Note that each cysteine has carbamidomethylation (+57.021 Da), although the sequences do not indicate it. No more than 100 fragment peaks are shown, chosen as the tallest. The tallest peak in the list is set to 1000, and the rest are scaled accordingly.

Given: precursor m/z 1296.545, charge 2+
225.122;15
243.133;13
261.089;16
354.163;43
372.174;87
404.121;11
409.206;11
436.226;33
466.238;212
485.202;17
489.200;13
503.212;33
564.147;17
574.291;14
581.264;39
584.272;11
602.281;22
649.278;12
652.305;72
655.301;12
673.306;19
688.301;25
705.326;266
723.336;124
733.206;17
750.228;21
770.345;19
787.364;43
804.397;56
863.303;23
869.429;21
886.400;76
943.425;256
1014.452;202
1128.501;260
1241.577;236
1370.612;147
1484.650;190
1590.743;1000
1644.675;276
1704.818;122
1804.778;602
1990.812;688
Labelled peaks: b2-H2O = 225.122 | b2 = 243.133 | int. EM = 261.089 | b3-H2O = 354.163 | b3 = 372.174 | int. CNE = 404.121 | y4 = 466.238 | b4-H2O = 485.202 | b4 = 503.212 | int. CCNE = 564.147 | a5 = 574.291 | y5 = 581.264 | b5-H2O = 584.272 | b5 = 602.281 | y6 = 652.305 | y7-H2O = 705.326 | y7 = 723.336 | b6-H2O = 770.345 | y8 = 886.400 | y9 = 943.425 | y10 = 1014.452 | y11 = 1128.501 | y12 = 1241.577 | y13 = 1370.612 | y14 = 1484.650 | y15 = 1644.675 | y17 = 1990.812
Match: ELEMVWCCNELNAGYAADGYAR
Probability: 99%
Share of listed intensity explained: 62% | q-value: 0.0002 | Protein: pyruvate decarboxylase (PPAR00522_LOCUS19080, A0A7S0VED7) | Position in protein: 42-63 | Observed mass: 2591.075 Da | Residues the ladder does not order: E1-L2, W6-C7, G19-R22

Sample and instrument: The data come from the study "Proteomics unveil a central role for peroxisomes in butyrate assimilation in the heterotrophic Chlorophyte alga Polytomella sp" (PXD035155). Taxonomy: Polytomella sp. SAG 198.80. Sample details: strain: SAG 198.80; material: cells; medium: HAP medium with acetate (1 gC/L); time: exponential growth phase. Proteolysis: trypsin. Data acquired on Q Exactive HF.